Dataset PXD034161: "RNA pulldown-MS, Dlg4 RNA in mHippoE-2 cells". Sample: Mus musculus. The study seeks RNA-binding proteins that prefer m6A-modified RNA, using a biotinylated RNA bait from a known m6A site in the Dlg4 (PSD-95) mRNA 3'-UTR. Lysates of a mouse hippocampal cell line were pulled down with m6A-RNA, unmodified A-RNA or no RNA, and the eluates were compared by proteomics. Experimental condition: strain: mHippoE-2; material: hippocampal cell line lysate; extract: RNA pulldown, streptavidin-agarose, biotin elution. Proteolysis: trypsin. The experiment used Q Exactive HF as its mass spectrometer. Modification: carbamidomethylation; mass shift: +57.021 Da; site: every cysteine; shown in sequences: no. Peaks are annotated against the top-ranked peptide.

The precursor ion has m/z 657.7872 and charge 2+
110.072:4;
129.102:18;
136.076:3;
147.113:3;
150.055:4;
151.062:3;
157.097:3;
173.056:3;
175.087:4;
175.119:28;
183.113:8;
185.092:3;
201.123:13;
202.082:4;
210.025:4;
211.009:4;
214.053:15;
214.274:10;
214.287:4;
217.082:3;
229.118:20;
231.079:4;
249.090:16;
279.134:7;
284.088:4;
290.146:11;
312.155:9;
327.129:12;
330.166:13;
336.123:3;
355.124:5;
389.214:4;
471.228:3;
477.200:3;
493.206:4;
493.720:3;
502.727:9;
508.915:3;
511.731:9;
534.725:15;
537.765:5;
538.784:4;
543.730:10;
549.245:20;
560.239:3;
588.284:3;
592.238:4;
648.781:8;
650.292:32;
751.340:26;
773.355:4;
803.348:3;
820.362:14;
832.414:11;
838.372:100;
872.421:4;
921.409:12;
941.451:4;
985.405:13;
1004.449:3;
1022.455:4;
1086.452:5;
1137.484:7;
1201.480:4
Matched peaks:
175.119 y1 +R
290.146 y2 +D
389.214 y3 +V
549.245 y4 +C
650.292 y5 +T
751.340 y6 +T
838.372 y7 +S
985.405 y8 +M[Oxidation]
493.206 y8 2+
1086.452 y9 +T
543.730 y9 2+
1201.480 y10 +D
229.118 b2 +LD
330.166 b3 +T
477.200 b4 +M[Oxidation]
820.362 y7-H2O
921.409 y8-CH4SO
1022.455 y9-CH4SO
511.731 y9-CH4SO 2+
534.725 y9-H2O 2+
1137.484 y10-CH4SO
592.238 y10-H2O 2+
312.155 b3-H2O
201.123 a2
648.781 parent-H2O 2+
217.082 internal-DT
231.079 internal-TM[Oxidation]-H2O
249.090 internal-TM[Oxidation]
336.123 internal-TM[Oxidation]S
Leading candidate: LDTM[Oxidation]STTCVDR, firm, 99%
Modified residues: oxidation on M4 | Mass error: +0.5 ppm | Intensity explained: 69% | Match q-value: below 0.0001 | Protein: Nuclear cap-binding protein subunit 1 (Ncbp1, Q3UYV9) | Location: 402-412 | Organism: Mus musculus | Residues the ladder does not order: none